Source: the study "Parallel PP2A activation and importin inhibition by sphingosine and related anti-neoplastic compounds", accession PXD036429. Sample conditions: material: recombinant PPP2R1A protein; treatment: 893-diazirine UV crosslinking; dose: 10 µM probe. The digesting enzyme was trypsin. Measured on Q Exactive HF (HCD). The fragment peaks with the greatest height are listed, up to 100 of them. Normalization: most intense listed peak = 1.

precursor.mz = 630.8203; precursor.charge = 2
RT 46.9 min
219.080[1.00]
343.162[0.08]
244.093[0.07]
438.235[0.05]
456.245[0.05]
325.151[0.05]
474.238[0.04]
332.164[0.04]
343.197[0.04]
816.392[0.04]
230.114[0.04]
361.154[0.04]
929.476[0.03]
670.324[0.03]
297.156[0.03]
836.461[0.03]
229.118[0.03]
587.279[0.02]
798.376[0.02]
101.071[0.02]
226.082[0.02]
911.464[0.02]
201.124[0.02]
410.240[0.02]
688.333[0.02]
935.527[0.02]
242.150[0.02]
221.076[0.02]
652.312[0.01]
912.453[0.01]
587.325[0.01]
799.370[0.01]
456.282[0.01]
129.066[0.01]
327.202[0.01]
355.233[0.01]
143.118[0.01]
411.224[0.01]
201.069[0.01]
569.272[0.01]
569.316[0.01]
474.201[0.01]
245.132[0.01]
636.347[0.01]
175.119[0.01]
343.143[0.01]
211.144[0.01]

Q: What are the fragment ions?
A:
  101.071 immonium Q
  201.069 y2-H2O
  211.144 int LP
  219.080 y2
  226.082 b2-H2O
  230.114 int TQ
  242.150 int QI
  244.093 b2
  245.132 int IM
  325.151 b3-H2O
  327.202 int NVI
  332.164 y3
  343.143 int MTQ-H2O
  343.162 b3
  343.197 int TQI
  355.233 int QIL
  361.154 int MTQ
  438.235 b4-H2O
  456.245 b4
  456.282 int TQIL
  474.238 int IMTQ
  569.272 b5-H2O
  670.324 b6-H2O
  688.333 b6
  798.376 b7-H2O
  799.370 b7-NH3
  816.392 b7
  911.464 b8-H2O
  912.453 b8-NH3
  929.476 b8

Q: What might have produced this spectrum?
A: ENVIMTQILPC (prob. 99%)

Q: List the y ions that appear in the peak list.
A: y2 and y3.

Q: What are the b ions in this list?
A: b2, b3, b4, b6, b7 and b8.

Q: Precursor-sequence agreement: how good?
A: The expected m/z is 630.8200, making the error +0.5 ppm.

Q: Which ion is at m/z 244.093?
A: Assignment for m/z 244.093: b2, i.e. the first 2 residues (EN), charge 1+.